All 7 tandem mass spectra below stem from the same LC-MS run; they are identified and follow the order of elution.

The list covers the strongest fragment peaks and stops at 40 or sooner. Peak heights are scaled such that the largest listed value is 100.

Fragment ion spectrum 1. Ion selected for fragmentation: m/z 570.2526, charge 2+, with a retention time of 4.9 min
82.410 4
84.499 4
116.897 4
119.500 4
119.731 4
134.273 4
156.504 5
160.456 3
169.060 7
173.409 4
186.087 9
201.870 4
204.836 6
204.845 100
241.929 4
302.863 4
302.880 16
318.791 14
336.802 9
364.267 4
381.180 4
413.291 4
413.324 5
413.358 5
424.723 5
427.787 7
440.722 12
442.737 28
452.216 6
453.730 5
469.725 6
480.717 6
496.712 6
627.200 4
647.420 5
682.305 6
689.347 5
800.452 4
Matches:
1. ANNSATEAM(ox)SK, probability 90%
Calculated monoisotopic mass: 1138.4925 Da
Source protein: Desmoplakin (Dsp, E9Q557)
Residues: 1529-1539
Annotated peaks: 169.060: b2-NH3; 186.087: b2; 381.180: y3; 452.216: y4; 682.305: y6; 689.347: y7-CH4SO

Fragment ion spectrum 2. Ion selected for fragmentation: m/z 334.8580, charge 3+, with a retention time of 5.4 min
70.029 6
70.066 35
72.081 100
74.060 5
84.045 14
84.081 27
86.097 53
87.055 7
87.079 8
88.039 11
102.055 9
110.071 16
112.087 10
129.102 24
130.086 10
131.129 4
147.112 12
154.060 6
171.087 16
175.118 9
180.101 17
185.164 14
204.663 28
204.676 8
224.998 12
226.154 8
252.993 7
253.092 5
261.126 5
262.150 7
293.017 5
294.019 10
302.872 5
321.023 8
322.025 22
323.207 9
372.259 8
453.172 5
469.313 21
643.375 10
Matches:
1. VLM(ox)SSPPKK, probability 95%
Calculated monoisotopic mass: 1001.5580 Da
Source protein: Nascent polypeptide-associated complex subunit alpha, muscle-specific form (Naca, P70670)
Residues: 1711-1719
Annotated peaks: 70.066: imm(P); 72.081: imm(V); 74.060: y1++; 84.081: imm(K-NH3); 86.097: imm(L/I); 129.102: y1-H2O; 130.086: y1-NH3; 147.112: y1; 185.164: a2; 226.154: internal PK; 261.126: internal LM(ox); 323.207: internal PPK; 372.259: y3; 469.313: y4; 643.375: y6

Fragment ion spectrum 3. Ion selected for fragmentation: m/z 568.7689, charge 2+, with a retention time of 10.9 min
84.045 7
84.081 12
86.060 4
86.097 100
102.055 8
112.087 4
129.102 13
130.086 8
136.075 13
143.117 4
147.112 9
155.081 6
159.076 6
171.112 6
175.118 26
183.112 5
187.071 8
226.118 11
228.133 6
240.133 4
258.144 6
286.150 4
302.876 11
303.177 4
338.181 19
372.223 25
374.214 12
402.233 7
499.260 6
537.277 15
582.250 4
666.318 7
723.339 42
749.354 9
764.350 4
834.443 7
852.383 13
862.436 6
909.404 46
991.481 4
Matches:
1. GGLGEGEYAQR, probability 99%
Calculated monoisotopic mass: 1135.5258 Da
Source protein: Striated muscle-specific serine/threonine-protein kinase (Speg, Q62407)
Residues: 2061-2071
Annotated peaks: 84.045: imm(E-H2O); 86.097: imm(L/I); 102.055: imm(E); 112.087: imm(R-NH3); 136.075: imm(Y); 143.117: internal GL-CO; 159.076: internal GE-CO; 171.112: internal GL; 175.118: y1; 187.071: internal GE; 228.133: b3; 286.150: y2-NH3; 303.177: y2; 374.214: y3; 537.277: y4; 582.250: b7-H2O; 666.318: y5; 723.339: y6; 852.383: y7; 909.404: y8

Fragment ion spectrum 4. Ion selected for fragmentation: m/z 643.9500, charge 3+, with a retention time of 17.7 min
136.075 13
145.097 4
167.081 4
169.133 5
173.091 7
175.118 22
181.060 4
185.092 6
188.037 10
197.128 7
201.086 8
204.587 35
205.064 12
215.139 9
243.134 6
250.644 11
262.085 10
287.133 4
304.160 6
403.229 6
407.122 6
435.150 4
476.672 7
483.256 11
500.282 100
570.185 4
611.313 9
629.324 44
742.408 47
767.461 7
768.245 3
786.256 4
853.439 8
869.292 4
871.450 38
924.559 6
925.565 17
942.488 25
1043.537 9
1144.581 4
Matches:
1. GM(ox)SDYSETTAEIEPVER, probability 99%
Calculated monoisotopic mass: 1928.8310 Da
Source protein: Titin (Ttn, A2ASS6)
Residues: 31213-31229
Annotated peaks: 136.075: imm(Y); 145.097: internal TA-CO; 169.133: internal PV-CO; 173.091: internal TA; 175.118: y1; 197.128: internal PV; 201.086: internal AE; 205.064: b2; 215.139: internal EI-CO; 243.134: internal EI; 250.644: y4++; 287.133: y2-NH3; 304.160: y2; 403.229: y3; 407.122: b4; 483.256: y4-NH3; 500.282: y4; 570.185: b5; 611.313: y5-H2O; 629.324: y5; 742.408: y6; 768.245: b7-H2O; 786.256: b7; 853.439: y7-H2O; 869.292: b8-H2O; 871.450: y7; 942.488: y8; 1043.537: y9; 1144.581: y10

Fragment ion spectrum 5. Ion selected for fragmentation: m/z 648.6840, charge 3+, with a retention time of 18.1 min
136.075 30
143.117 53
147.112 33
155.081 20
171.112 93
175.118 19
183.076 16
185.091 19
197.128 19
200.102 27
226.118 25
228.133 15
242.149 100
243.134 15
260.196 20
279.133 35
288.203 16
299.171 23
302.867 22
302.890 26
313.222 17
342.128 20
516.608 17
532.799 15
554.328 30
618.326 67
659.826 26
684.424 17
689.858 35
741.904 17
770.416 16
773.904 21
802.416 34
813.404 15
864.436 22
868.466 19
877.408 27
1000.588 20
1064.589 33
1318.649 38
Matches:
1. VAAVGPAGAGEPVHLPQM(ox)VK, probability 90%
Calculated monoisotopic mass: 1943.0299 Da
Source protein: Obscurin (Obscn, A2AAJ9)
Residues: 5542-5561
Annotated peaks: 143.117: a2; 147.112: y1; 155.081: internal GP; 171.112: b2; 197.128: internal PV; 200.102: internal AGA; 226.118: internal PQ; 228.133: internal AVG; 242.149: b3; 299.171: internal AAVG; 532.799: y9++; 554.328: y5-CH4SO; 618.326: y5; 689.858: y13++; 741.904: y15-CH4SO++; 770.416: y16-CH4SO++; 773.904: y15++; 802.416: y16++; 868.466: y7; 1000.588: y9-CH4SO; 1064.589: y9

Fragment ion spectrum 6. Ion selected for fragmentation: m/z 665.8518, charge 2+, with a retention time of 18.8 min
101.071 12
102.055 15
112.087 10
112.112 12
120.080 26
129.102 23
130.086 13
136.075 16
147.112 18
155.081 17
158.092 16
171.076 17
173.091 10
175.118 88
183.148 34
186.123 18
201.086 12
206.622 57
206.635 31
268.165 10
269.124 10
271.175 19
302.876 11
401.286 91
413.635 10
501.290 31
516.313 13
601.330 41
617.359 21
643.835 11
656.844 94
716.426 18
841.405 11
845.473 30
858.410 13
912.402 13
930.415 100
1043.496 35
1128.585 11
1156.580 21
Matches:
1. EAEREVTDLLR, probability 99%
Calculated monoisotopic mass: 1329.6888 Da
Source protein: Laminin subunit gamma-1 (Lamc1, P02468)
Residues: 1075-1085
Annotated peaks: 102.055: a1; 112.087: imm(R-NH3); 158.092: y1-NH3; 173.091: a2; 175.118: y1; 201.086: b2; 271.175: y2-NH3; 401.286: y3; 501.290: y8++; 516.313: y4; 601.330: y10++; 617.359: y5; 656.844: parent-H2O++; 716.426: y6; 845.473: y7; 912.402: b8-H2O; 930.415: b8; 1043.496: b9; 1128.585: a10; 1156.580: b10

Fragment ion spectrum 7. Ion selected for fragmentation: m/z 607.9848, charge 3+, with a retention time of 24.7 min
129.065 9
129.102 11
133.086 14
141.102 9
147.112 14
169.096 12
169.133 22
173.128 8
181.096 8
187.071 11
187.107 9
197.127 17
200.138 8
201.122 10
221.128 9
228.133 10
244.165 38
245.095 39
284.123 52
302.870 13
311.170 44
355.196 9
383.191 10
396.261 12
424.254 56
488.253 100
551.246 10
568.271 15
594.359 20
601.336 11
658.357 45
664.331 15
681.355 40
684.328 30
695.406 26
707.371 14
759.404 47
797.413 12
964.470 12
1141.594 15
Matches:
1. AGEPVNIPADVTGLPM(ox)PK, probability 99%
Calculated monoisotopic mass: 1820.9342 Da
Source protein: Titin (Ttn, A2ASS6)
Residues: 17201-17218
Annotated peaks: 129.065: b2; 129.102: y1-H2O; 141.102: internal PA-CO; 147.112: y1; 169.096: internal PA; 169.133: internal PV-CO; 173.128: internal VT-CO; 187.071: internal GE; 197.127: internal PV; 200.138: internal NI-CO; 201.122: internal VT; 228.133: internal NI; 244.165: y2; 245.095: internal PM(ox); 284.123: internal GEP; 311.170: internal PVN; 383.191: internal GEPV; 424.254: y4-CH4SO; 488.253: y4; 551.246: b6-NH3; 568.271: b6; 594.359: y6-CH4SO; 601.336: y5; 658.357: y6; 664.331: b7-NH3; 681.355: b7; 695.406: y7-CH4SO; 759.404: y7; 964.470: b10; 1141.594: y11

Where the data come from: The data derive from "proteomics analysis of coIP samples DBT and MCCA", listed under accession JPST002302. The sample was prepared from Mus musculus. Recorded for this sample: treatment: anti-MCCA antibody pull-down. Cleavage enzyme: trypsin. Instrument: Q Exactive (fragmentation by HCD).